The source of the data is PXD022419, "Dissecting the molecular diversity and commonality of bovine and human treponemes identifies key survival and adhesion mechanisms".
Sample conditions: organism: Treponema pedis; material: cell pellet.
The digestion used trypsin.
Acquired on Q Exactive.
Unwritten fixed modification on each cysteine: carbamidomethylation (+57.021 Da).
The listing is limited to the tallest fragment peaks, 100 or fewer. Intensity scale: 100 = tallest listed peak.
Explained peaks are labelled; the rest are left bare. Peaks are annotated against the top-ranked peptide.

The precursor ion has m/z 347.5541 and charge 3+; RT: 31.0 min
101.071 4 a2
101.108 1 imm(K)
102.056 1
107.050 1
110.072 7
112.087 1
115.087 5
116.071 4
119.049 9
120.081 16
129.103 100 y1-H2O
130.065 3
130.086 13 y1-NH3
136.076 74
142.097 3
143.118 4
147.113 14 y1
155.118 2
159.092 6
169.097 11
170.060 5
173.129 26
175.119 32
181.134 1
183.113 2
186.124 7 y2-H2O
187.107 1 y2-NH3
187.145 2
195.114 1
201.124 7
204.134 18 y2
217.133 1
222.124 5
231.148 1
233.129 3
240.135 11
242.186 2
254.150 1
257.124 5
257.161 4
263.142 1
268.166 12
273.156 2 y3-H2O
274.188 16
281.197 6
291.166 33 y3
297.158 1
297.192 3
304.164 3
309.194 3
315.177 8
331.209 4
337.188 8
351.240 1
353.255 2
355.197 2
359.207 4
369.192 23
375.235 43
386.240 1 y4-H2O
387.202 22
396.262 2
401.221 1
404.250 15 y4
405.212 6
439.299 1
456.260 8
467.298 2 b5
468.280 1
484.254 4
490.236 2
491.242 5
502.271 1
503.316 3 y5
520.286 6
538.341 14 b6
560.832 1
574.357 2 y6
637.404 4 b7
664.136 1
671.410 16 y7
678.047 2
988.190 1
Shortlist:
- AGLKPAVLSGK (confidence 98%)
PTMs: none
Chemical formula: C47H85N13O13
Matched intensity: 35%
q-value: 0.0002
Source protein: Histidine ammonia-lyase (hutH, S6A4L1)
Observed mass: 1039.640 Da